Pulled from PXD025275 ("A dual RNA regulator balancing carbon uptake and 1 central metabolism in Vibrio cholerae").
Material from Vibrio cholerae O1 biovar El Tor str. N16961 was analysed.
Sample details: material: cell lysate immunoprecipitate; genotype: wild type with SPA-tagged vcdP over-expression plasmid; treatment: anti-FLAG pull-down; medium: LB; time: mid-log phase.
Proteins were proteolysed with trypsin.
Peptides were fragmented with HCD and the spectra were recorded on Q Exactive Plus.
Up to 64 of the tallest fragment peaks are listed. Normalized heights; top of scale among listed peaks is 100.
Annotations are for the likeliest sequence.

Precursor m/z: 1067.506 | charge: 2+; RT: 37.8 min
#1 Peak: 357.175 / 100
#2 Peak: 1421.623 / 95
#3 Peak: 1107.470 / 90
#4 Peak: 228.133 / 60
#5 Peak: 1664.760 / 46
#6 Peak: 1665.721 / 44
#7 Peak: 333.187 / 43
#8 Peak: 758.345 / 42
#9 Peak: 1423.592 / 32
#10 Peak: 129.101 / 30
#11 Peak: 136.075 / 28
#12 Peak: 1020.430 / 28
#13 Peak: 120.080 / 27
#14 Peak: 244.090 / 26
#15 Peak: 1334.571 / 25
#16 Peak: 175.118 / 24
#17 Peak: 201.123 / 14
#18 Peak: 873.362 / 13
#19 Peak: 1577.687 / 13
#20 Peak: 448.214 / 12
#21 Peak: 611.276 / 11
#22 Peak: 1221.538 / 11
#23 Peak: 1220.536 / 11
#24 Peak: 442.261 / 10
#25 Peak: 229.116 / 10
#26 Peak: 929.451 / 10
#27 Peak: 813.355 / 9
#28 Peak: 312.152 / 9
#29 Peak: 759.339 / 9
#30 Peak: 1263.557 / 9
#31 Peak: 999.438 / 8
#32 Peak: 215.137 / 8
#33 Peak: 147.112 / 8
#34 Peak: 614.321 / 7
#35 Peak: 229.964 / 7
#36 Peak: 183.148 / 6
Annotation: 175.118: y1, 333.187: y3, 448.214: y4, 611.276: y5, 758.345: y6, 873.362: y7, 1020.430: y8, 1107.470: y9, 1220.536: y10, 1421.623: y12, 1664.760: y15, 228.133: b2, 357.175: b3, 614.321: b6, 201.123: int IS, 244.090: int NE, 120.080: immonium F, 136.075: immonium Y, 1221.538: y10 isotope
Peptide call: LNEISGVSNISFDFYDTGR (prob. 0.99)
Mods: none | Molecular formula: C94H140N24O33 | Calculated mass: 2133.0015 Da | Matched intensity: 73% | Bond coverage: 14 of 18 | Protein: Plasmid-related protein (VC_0490, Q9KUM5)